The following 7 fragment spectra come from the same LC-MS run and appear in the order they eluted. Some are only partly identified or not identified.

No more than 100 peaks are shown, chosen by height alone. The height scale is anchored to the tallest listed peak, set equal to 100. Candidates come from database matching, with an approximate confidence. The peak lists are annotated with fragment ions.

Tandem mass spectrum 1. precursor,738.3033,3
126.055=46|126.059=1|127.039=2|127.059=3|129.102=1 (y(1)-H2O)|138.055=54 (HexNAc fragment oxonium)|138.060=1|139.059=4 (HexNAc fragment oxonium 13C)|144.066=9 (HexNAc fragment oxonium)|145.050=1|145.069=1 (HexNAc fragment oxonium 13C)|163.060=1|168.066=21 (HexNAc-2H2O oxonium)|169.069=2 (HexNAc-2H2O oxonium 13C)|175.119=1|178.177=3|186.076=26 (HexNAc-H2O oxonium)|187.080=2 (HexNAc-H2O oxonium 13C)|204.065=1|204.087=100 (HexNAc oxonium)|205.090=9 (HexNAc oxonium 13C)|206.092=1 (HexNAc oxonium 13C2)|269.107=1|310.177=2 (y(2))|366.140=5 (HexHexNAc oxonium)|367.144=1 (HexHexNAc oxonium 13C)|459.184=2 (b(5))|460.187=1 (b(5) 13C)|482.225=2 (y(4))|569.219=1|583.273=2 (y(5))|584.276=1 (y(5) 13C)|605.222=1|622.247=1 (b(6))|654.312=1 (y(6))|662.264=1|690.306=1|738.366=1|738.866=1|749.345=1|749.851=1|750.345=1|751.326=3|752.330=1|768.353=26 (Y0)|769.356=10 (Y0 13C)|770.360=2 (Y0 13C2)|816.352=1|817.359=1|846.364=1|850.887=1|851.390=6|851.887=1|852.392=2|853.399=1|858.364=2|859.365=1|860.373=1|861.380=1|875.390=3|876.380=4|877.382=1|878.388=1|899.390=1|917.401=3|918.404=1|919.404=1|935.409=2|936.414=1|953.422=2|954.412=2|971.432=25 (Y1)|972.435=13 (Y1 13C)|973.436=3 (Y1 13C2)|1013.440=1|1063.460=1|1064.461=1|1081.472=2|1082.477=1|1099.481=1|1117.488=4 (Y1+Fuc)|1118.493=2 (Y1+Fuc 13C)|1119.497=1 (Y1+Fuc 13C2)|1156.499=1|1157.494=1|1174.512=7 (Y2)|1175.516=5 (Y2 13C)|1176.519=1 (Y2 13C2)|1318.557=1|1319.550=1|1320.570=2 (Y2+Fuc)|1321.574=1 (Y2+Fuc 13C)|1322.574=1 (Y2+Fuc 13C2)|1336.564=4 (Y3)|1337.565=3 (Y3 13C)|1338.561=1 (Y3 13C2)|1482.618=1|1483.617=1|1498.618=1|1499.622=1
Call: N(HexNAc4Hex3Fuc1)ATGDYK (good)
Calculated mass: 2211.8789 Da | Order not shown by the fragments: G4-D5

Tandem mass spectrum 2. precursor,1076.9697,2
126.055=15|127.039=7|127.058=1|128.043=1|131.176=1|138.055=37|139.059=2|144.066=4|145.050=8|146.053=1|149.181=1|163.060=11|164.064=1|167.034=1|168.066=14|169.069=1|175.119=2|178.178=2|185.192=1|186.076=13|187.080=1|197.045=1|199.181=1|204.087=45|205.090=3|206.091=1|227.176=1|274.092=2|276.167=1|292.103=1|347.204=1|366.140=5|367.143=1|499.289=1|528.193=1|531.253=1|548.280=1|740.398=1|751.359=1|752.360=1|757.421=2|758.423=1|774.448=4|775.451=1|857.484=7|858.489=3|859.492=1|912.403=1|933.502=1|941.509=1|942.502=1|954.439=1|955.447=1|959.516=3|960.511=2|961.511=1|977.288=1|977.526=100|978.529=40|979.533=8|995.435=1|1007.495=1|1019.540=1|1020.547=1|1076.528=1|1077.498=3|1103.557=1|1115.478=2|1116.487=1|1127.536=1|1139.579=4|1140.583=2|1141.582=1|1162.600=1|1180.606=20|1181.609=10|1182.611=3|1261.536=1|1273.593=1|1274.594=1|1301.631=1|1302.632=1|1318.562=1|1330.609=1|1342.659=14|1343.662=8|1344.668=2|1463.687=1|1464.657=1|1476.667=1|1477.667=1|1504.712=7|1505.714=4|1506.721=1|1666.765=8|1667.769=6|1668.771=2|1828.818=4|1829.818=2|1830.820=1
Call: none found

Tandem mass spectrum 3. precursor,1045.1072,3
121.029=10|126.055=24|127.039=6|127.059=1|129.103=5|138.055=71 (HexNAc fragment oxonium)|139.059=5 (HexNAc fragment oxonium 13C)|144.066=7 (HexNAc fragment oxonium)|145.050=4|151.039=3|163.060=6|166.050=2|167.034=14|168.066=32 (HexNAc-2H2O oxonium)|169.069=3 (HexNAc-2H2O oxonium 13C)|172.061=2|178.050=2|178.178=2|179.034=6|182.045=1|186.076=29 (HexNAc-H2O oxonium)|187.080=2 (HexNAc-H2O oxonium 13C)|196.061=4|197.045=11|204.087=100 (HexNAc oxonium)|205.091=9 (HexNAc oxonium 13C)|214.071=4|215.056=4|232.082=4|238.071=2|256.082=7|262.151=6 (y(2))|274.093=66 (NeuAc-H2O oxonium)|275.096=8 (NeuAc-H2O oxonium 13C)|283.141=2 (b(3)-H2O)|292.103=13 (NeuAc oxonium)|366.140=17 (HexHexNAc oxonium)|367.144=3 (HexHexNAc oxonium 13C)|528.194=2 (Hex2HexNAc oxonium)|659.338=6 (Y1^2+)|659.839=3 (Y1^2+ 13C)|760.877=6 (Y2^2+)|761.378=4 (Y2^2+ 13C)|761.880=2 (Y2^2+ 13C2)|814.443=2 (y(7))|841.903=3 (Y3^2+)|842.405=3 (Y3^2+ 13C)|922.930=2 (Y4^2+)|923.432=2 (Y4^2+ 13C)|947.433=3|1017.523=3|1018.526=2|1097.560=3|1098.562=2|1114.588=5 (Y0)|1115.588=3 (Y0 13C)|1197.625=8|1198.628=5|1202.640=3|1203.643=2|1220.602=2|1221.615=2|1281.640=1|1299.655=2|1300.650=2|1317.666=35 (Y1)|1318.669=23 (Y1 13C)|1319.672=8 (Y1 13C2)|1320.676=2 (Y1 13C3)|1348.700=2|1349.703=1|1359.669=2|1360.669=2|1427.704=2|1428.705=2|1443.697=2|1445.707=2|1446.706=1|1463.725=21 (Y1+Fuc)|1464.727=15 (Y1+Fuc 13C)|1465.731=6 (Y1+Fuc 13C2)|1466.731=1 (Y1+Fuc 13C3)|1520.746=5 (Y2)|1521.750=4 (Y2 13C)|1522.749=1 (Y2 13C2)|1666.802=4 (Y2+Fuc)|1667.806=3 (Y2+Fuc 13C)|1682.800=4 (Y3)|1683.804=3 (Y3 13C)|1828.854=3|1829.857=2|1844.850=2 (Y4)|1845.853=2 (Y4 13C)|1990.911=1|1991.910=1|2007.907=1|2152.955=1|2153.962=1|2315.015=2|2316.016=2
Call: DGKPLLN(HexNAc3Hex6Fuc1NeuAc1)DSR (good)
Calculated mass: 3132.2862 Da | Order not shown by the fragments: D1-K3, P4-D8, S9-R10

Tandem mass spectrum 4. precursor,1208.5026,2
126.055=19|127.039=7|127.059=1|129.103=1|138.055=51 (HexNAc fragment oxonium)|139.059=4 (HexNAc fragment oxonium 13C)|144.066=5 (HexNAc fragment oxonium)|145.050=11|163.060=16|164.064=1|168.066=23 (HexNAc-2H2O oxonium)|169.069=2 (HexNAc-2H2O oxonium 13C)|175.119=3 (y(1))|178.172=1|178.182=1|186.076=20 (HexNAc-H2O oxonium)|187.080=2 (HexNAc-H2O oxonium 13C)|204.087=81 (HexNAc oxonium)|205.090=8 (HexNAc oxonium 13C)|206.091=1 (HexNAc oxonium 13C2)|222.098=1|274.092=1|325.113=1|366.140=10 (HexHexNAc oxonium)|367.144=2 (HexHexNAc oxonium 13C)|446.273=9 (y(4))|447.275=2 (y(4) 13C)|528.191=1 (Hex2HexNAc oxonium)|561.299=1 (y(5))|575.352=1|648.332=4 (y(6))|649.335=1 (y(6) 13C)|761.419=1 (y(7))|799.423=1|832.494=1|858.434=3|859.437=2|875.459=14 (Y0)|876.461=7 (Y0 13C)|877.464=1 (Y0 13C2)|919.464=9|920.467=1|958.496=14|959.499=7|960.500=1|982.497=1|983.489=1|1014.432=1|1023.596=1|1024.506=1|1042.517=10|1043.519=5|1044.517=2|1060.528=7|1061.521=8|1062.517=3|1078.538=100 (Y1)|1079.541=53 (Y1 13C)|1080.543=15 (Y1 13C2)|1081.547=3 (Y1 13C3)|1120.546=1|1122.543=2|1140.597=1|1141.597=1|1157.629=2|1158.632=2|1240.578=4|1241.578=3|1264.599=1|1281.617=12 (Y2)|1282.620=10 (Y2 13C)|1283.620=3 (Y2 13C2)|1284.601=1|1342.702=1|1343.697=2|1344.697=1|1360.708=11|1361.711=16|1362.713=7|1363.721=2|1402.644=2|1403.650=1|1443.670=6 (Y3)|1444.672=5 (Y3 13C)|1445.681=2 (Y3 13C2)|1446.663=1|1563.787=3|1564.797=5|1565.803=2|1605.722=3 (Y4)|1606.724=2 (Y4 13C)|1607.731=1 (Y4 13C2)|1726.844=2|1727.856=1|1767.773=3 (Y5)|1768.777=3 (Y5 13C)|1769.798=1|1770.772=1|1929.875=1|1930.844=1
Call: N(HexNAc2Hex7)LSDSLAR (good)
Calculated mass: 2414.9794 Da | Order not shown by the fragments: S5-A7

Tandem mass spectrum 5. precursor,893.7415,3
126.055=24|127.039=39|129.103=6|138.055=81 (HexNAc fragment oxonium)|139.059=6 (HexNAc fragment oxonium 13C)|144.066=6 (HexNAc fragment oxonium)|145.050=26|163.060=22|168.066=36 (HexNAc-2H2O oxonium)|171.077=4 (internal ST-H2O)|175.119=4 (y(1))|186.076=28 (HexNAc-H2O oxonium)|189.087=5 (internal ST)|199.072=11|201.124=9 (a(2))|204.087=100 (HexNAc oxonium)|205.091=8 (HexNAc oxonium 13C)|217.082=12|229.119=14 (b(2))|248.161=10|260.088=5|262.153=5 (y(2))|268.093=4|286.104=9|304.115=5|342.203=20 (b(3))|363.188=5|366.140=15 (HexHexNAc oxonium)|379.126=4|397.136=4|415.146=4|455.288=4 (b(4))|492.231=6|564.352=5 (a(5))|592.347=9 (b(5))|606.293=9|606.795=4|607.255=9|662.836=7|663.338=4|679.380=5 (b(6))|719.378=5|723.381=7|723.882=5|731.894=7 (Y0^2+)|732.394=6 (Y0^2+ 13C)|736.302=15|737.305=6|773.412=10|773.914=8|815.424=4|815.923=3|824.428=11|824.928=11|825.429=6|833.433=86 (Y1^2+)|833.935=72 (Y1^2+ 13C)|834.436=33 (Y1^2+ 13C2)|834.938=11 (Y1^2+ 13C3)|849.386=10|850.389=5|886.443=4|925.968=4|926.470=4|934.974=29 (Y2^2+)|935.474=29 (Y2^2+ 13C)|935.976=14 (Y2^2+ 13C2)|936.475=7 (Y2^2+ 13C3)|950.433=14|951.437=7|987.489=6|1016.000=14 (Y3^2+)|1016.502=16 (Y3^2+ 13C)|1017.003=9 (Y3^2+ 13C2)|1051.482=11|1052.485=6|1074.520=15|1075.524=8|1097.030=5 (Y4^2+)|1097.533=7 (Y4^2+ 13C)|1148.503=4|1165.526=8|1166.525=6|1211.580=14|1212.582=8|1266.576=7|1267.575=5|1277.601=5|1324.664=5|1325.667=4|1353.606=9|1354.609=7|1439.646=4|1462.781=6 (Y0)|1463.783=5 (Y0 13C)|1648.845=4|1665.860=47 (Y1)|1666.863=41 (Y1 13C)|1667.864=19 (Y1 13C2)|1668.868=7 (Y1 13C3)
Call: DIILHSTGHN(HexNAc2Hex5)ISR (good)
Calculated mass: 2678.1917 Da | From protein: Leucyl-cystinyl aminopeptidase (Lnpep, Q8C129) | Location: 206-218 | Order not shown by the fragments: D1-I2, T7-I11

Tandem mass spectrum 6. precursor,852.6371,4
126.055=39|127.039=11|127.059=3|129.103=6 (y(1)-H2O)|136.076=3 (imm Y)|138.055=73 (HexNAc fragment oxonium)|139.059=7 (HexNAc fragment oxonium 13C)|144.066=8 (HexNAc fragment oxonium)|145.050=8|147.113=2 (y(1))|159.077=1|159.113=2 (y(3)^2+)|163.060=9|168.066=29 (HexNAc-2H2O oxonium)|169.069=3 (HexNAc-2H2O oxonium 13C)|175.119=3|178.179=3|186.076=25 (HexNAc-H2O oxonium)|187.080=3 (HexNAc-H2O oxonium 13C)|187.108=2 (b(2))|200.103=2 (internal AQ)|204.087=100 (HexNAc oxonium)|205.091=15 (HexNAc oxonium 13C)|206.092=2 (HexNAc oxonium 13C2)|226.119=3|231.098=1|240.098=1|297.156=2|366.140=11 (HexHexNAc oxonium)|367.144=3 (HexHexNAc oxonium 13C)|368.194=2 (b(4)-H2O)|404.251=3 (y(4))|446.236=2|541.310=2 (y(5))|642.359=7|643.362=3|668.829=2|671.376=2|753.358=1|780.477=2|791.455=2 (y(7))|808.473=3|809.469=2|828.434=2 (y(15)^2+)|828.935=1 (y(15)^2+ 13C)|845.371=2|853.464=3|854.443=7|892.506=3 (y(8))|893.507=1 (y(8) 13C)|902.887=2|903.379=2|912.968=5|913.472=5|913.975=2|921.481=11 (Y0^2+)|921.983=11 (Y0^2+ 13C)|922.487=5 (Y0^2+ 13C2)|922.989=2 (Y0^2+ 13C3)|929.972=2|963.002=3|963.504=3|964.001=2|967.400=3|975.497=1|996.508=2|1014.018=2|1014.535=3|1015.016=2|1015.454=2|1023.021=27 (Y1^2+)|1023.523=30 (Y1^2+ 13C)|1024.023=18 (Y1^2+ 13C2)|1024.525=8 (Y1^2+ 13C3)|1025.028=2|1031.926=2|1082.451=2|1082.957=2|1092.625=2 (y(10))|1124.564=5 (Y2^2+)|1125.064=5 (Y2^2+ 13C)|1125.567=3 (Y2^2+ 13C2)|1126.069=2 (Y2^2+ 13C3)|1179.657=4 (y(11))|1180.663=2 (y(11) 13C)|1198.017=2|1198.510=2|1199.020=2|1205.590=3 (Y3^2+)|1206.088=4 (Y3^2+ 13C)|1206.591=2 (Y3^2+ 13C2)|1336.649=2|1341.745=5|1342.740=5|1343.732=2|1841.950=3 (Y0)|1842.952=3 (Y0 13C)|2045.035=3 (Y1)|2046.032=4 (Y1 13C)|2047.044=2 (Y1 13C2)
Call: SVAQNYSSITHLHSIGK, glycosylated (about 1566 Da of glycan, composition uncertain) (good)

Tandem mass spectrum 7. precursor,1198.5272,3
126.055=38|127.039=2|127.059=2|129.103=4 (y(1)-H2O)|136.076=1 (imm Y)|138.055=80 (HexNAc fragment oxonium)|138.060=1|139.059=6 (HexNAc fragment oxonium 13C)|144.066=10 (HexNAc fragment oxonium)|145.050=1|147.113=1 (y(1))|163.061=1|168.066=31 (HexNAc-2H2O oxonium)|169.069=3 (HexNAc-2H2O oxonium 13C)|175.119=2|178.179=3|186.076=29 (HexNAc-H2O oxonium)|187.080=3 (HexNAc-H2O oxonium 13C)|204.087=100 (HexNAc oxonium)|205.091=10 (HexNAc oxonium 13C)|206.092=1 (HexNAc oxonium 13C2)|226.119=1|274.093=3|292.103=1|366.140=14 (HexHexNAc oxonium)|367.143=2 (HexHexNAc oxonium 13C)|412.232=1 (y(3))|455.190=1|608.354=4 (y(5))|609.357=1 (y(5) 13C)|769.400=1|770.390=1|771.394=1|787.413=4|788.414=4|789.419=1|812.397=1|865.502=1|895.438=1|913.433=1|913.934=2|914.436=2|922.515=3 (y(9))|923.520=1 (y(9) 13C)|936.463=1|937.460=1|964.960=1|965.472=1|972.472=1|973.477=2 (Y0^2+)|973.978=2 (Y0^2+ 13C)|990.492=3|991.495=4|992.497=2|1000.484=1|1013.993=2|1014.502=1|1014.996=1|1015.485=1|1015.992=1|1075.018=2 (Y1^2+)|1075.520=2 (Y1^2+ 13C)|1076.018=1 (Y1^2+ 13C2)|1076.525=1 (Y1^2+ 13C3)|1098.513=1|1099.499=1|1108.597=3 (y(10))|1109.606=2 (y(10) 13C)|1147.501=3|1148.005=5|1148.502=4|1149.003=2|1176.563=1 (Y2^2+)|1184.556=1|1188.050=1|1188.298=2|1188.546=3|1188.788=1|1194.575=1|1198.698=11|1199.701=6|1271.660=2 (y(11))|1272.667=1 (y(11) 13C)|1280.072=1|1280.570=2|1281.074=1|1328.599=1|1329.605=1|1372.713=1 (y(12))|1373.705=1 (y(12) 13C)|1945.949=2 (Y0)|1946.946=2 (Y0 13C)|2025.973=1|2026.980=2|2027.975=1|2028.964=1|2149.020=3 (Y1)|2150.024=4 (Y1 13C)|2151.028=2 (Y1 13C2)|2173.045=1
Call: TNETQTYWGGSLPVHQK plus an N-glycan near 1648 Da; its composition is open (good)

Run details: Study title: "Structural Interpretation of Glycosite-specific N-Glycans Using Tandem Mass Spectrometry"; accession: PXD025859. The study develops StrucGP, an algorithm for interpreting site-specific N-glycan structures on intact glycopeptides from tandem mass spectra. Intact glycopeptides from mouse brain, Drosophila cells and a mixture of four standard glycoproteins were analysed, using different combinations of desalting and enrichment columns and exoglycosidase digestions (sialidase, fucosidase, hexosaminidase, galactosidase) to validate the structure assignments. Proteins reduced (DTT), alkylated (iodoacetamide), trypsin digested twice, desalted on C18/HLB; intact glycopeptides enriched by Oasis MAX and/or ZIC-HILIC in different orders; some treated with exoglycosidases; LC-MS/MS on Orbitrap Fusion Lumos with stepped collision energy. Sample details: organism: Mus musculus; material: brain; treatment: untreated; extract: MAX glycopeptide enrichment. Enzymatic digestion was performed using trypsin. The fragmentation method was HCD, and the measurements were made on Orbitrap Fusion Lumos.